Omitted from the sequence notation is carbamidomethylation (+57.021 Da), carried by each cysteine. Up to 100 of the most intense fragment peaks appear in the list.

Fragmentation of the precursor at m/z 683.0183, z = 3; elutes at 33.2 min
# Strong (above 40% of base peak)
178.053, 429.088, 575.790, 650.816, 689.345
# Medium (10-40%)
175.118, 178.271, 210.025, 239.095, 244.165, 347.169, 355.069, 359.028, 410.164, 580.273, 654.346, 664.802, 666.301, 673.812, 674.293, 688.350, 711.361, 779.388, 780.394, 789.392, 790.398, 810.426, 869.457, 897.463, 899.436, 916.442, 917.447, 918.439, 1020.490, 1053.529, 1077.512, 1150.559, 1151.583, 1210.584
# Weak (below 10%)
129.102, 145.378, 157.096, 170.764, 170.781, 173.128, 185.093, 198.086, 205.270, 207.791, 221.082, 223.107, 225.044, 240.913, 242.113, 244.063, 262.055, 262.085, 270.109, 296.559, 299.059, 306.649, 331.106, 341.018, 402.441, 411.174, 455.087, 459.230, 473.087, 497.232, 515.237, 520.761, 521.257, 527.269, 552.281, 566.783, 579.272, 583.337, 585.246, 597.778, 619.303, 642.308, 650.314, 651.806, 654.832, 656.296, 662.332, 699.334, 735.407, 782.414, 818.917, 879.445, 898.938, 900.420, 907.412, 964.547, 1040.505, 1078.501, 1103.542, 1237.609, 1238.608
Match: RCPTPVVSPPSTNPPSEPK
Probability correct: 90%
Competing matches: none found
Modifications: only the fixed ones | Elemental formula: C88H143N25O29S | Calculated monoisotopic mass: 2046.0204 Da | Precursor mass error: +6.2 ppm | From protein: Lymphocyte antigen 6K (Ly6k, Q9CWP4) | Organism: Mus musculus | Neutral mass: 2046.033 Da
Peaks accounted for: {"y1-H2O": 129.102, "y2": 244.165, "b5^2+": 306.649, "b4-H2O": 497.232, "b4": 515.237, "y10^2+": 527.269, "y11-H2O^2+": 566.783, "y11^2+": 575.790, "y12^2+": 619.303, "y6": 654.346, "b13-H2O^2+": 688.350, "b6": 711.361, "b7": 810.426, "b8-H2O": 879.445, "b8": 897.463, "y10": 1053.529, "y11": 1150.559, "y12": 1237.609, "y12 13C": 1238.608}

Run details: Origin (species): Mus musculus. Conditions of this sample: material: testis; time: 4 weeks postnatal; extract: 80S ribosome (monosome) proteins. Cleavage enzyme: trypsin. These are HCD spectra acquired on Orbitrap Fusion Lumos.